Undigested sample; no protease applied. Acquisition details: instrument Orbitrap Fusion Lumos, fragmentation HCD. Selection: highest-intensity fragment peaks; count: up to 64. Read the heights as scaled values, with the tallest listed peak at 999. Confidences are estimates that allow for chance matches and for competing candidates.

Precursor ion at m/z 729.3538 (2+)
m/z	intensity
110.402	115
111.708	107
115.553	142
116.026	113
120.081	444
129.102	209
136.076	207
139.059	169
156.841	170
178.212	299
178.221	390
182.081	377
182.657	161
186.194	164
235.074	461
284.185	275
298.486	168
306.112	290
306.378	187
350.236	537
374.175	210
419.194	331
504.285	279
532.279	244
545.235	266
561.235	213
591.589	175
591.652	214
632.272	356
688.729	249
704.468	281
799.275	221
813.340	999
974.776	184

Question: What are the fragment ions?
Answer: y1 +Y (182.081) | y7 (813.340) | b2 +M(ox)S (235.074) | b3 +A (306.112) | b4 +L (419.194) | b5 +L (532.279) | a5 (504.285) | internal-PGNFE (545.235) | immonium F (120.081) | immonium Y (136.076)

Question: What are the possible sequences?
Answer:
1) M(ox)SALLLPGNFESY 0.99

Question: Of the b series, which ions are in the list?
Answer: b2, b3, b4 and b5.

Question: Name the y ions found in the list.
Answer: y1 and y7.

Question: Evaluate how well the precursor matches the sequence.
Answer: Computed m/z 729.3527, giving +1.5 ppm error.